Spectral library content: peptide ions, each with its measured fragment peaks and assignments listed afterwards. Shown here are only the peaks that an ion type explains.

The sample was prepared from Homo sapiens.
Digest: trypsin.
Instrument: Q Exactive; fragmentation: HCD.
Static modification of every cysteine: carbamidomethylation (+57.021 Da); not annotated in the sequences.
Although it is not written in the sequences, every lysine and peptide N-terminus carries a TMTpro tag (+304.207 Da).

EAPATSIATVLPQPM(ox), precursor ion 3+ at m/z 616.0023
101.071(39) <imm(Q)> / 102.055(40) <imm(E)> / 166.053(247) <y1> /
169.097(25) <internal-AP> / 173.092(21) <internal-AT> / 173.128(63) <internal-SI-CO> /
198.124(29) <internal-PQ-CO> / 199.108(174) <y2-CH4SO> / 201.123(70) <internal-SI> /
226.118(173) <internal-PQ> / 254.150(56) <internal-SIA-H2O> / 263.106(1000) <y2> /
272.160(22) <internal-SIA> / 305.214(46) <intact tag> / 339.202(23) <internal-LPQ> /
406.263(22) <a1> / 434.257(167) <b1> / 471.191(24) <y4-NH3> /
477.299(31) <a2> / 488.217(74) <y4> / 505.294(555) <b2> /
602.345(23) <b3> / 645.388(35) <a4> / 673.384(186) <b4> /
756.421(83) <b5-H2O> / 774.431(77) <b5> / 833.469(21) <a6> /
843.453(263) <b6-H2O> / 861.464(157) <b6> / 974.549(21) <b7>
P(correct): 0.99

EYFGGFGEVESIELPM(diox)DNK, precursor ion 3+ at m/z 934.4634
102.055(142) <imm(E)> / 120.081(893) <imm(F)> / 136.076(66) <imm(Y)> /
173.128(177) <internal-SI-CO> / 177.102(48) <internal-FG-CO> / 183.113(67) <internal-SI-H2O> /
187.071(298) <internal-GE> / 199.071(95) <internal-ES-H2O> / 201.123(175) <internal-SI> /
205.097(65) <internal-FG> / 215.139(66) <internal-IE-CO> / 217.082(49) <internal-ES> /
229.118(164) <internal-EV> / 233.095(98) <internal-PM(diox)-CO> / 243.134(98) <internal-IE> /
261.090(120) <internal-PM(diox)> / 286.139(56) <internal-GEV> / 305.214(181) <intact tag> /
312.155(67) <internal-ESI-H2O> / 330.166(61) <internal-ESI> / 334.139(101) <internal-FGE> /
376.117(81) <internal-PM(diox)D> / 434.257(304) <b1> / 451.320(289) <y1> /
470.740(332) <y5^2+> / 565.363(266) <y2> / 597.320(308) <b2> /
680.390(219) <y3> / 716.394(80) <a3> / 744.389(360) <b3> /
801.410(248) <b4> / 843.419(191) <y4> / 858.431(941) <b5> /
923.451(53) <y5-NH3> / 940.473(1000) <y5> / 977.505(150) <a6> /
1005.500(468) <b6> / 1053.556(118) <y6> / 1062.521(249) <b7> /
1163.571(88) <a8> / 1182.600(70) <y7> / 1191.564(699) <b8> /
1290.633(114) <b9> / 1419.679(82) <b10> / 1488.698(127) <b11-H2O> /
1506.709(47) <b11>
P(correct): 0.90

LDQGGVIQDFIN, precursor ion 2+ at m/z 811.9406
101.071(84) <imm(Q)> / 120.081(453) <imm(F)> / 216.098(27) <internal-DQ-CO> /
229.118(37) <y2-NH3> / 233.165(95) <internal-FI-CO> / 235.108(110) <internal-DF-CO> /
242.150(94) <internal-IQ> / 244.093(309) <internal-DQ> / 246.144(77) <y2> /
261.160(45) <internal-FI> / 263.102(83) <internal-DF> / 305.214(82) <intact tag> /
357.177(213) <internal-IQD> / 390.303(44) <a1> / 391.161(103) <internal-QDF> /
418.299(181) <b1> / 533.326(281) <b2> / 633.389(35) <a3> /
661.384(138) <b3> / 718.405(123) <b4> / 747.431(31) <a5> /
775.426(869) <b5> / 846.500(312) <a6> / 874.495(1000) <b6> /
959.581(34) <a7> / 987.580(224) <b7> / 1230.665(112) <b9>
P(correct): 0.99